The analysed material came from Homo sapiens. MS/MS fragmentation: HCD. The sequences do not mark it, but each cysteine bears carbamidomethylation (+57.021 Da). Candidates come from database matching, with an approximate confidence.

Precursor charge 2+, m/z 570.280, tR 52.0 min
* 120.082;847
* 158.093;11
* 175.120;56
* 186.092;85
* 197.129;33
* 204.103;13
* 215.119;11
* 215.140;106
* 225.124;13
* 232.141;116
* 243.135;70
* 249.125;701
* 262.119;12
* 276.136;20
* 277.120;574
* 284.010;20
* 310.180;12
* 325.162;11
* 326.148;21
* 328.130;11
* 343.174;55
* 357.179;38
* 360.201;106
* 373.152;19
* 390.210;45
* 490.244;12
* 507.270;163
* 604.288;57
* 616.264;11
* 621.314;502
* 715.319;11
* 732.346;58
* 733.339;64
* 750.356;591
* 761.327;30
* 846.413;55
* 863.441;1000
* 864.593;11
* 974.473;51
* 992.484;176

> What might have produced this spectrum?
FELENFQGR
Match probability: 99%

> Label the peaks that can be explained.
863.441  y7
120.082  immonium F
249.125  a2
750.356  y6
277.120  b2
621.314  y5
992.484  y8
507.270  y4
232.141  y2
215.140  internal-EL-CO
360.201  y3
243.135  internal-EL
732.346  y6-H2O
604.288  y5-NH3
175.120  y1
343.174  y3-NH3
846.413  y7-NH3
974.473  y8-H2O
357.179  internal-LEN
276.136  internal-FQ
225.124  internal-EL-H2O
490.244  y4-NH3
262.119  internal-NF
158.093  y1-NH3
616.264  b5-NH3

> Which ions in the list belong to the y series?
y1, y2, y3, y4, y5, y6, y7 and y8.

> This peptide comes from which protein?
Beta-crystallin B1 (CRYBB1, P53674), residues 64 to 72.